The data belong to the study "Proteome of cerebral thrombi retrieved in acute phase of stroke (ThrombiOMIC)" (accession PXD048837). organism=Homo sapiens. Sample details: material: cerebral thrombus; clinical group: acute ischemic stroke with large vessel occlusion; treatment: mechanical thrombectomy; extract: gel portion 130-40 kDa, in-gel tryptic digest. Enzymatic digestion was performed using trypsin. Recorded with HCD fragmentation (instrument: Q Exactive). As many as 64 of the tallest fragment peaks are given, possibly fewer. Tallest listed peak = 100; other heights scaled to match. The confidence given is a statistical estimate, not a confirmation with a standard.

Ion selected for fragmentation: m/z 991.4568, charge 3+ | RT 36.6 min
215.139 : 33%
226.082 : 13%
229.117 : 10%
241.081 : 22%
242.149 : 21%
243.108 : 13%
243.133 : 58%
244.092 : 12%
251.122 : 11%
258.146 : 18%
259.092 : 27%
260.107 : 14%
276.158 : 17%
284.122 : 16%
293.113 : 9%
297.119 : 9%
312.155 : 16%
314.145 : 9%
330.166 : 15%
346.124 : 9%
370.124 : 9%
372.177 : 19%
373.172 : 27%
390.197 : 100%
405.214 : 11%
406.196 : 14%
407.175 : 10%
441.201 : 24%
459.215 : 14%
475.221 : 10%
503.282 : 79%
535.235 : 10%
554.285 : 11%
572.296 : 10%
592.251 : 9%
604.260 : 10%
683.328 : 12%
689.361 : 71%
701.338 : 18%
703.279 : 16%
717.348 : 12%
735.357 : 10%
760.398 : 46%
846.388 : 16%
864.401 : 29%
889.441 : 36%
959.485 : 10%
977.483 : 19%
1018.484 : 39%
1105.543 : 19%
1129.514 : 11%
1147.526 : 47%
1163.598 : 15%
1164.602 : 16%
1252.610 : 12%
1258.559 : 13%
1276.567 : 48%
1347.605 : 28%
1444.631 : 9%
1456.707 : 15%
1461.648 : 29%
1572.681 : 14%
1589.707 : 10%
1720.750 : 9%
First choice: LEESLEYLQFMQNAEEEEAWINEK
Reliability: confident, 99%
Calculated mass: 2971.3433 Da | Precursor mass error: +1.8 ppm | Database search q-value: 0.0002 | Protein: Spectrin alpha chain, erythrocytic 1 (SPTA1, P02549) | Residues: 1815-1838 | Taxon: Homo sapiens | Precursor neutral mass: 2971.349 Da
Labelled peaks:
215.139 : 33% = a2+
226.082 : 13% = internal NE-H2O
229.117 : 10% = unknown
241.081 : 22% = internal EE-H2O
242.149 : 21% = internal LQ
243.108 : 13% = internal QN
243.133 : 58% = b2+
244.092 : 12% = internal NE
251.122 : 11% = unknown
258.146 : 18% = y2-H2O+
259.092 : 27% = internal EE
260.107 : 14% = internal MQ
276.158 : 17% = y2+
284.122 : 16% = unknown
293.113 : 9% = internal EY
297.119 : 9% = unknown
312.155 : 16% = internal ESL-H2O
314.145 : 9% = internal QNA
330.166 : 15% = internal ESL
346.124 : 9% = internal EES
370.124 : 9% = unknown
372.177 : 19% = b3+
373.172 : 27% = y3-NH3+
390.197 : 100% = y3+
405.214 : 11% = internal YLQ
406.196 : 14% = internal LEY
407.175 : 10% = internal QFM
441.201 : 24% = b4-H2O+
459.215 : 14% = unknown
475.221 : 10% = unknown
503.282 : 79% = y4+
535.235 : 10% = internal QFMQ
554.285 : 11% = b5-H2O+
572.296 : 10% = b5+
592.251 : 9% = unknown
604.260 : 10% = unknown
683.328 : 12% = b6-H2O+
689.361 : 71% = y5+
701.338 : 18% = b6+
703.279 : 16% = unknown
717.348 : 12% = unknown
735.357 : 10% = unknown
760.398 : 46% = y6+
846.388 : 16% = b7-H2O+
864.401 : 29% = b7+
889.441 : 36% = y7+
959.485 : 10% = unknown
977.483 : 19% = b8+
1018.484 : 39% = y8+
1105.543 : 19% = b9+
1129.514 : 11% = y9-H2O+
1147.526 : 47% = y9+
1163.598 : 15% = unknown
1164.602 : 16% = unknown
1252.610 : 12% = b10+
1258.559 : 13% = y10-H2O+
1276.567 : 48% = y10+
1347.605 : 28% = y11+
1444.631 : 9% = y12-NH3+
1456.707 : 15% = unknown
1461.648 : 29% = y12+
1572.681 : 14% = y13-NH3+
1589.707 : 10% = y13+
1720.750 : 9% = y14+